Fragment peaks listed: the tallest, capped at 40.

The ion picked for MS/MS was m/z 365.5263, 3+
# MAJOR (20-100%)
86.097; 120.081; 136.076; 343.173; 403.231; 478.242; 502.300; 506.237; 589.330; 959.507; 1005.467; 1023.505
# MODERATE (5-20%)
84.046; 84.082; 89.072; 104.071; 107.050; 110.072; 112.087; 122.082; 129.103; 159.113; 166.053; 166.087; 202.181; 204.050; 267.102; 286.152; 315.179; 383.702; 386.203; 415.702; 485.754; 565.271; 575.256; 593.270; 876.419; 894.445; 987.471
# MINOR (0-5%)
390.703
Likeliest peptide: REGYSVREV (confidence 99%)
Elemental formula: C46H75N15O16; Error: +5.0 ppm; Explained intensity: 55%; Bonds covered: 5 of 8; Source protein: KICSTOR complex protein SZT2 (SZT2, Q5T011); Organism: Homo sapiens; Stretches of unproven order: R1-E2, R7-V9
What each peak is: {"84.046": "immonium E-H2O", "112.087": "immonium R-NH3", "136.076": "immonium Y", "286.152": "b2", "315.179": "a3", "343.173": "b3", "386.203": "y3-NH3", "403.231": "y3", "478.242": "a4", "502.300": "y4", "506.237": "b4", "565.271": "a5", "575.256": "b5-H2O", "589.330": "y5", "593.270": "b5"}

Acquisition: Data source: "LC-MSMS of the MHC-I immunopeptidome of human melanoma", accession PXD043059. The sample analysed here came from Homo sapiens. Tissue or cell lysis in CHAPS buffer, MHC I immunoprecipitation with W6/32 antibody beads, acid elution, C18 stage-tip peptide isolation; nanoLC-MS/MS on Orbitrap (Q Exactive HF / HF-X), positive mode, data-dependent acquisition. The sample: extract: MHC class I immunoprecipitated peptides. Enzyme field: none; sample not digested.